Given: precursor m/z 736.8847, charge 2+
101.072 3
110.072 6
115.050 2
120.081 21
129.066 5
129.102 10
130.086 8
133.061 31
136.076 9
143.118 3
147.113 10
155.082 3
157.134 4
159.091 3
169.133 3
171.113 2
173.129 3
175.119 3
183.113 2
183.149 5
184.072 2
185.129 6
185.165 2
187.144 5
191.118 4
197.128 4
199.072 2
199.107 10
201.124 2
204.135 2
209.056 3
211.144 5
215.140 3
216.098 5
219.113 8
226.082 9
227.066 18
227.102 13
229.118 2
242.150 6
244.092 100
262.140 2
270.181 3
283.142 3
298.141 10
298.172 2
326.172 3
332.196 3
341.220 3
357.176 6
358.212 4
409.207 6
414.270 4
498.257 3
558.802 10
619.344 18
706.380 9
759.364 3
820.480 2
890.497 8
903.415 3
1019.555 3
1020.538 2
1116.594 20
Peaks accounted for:
101.072	Imm-Q
120.081	Imm-F
129.102	y1-H2O
130.086	y1-NH3
147.113	y1
157.134	AL-CO internal
173.129	LS-CO internal
183.113	LS-H2O internal
183.149	IP-CO internal
185.129	AL internal
199.107	PE-CO internal
201.124	LS internal
211.144	IP internal
216.098	a2
226.082	b2-H2O
227.066	b2-NH3
227.102	PE internal
242.150	QI internal
244.092	b2
262.140	y2
298.141	PEA internal
357.176	b3
358.212	PLF internal
409.207	y3
498.257	PEALS internal
558.802	y10++
619.344	y5
706.380	y6
890.497	y8
1019.555	y9
1116.594	y10
Proposed peptide: DQIPEALSPLFDK [confident]
Precursor mass error: -0.7 ppm

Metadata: Digestion protease: trypsin. Spectra were acquired by HCD fragmentation; the instrument was Q Exactive.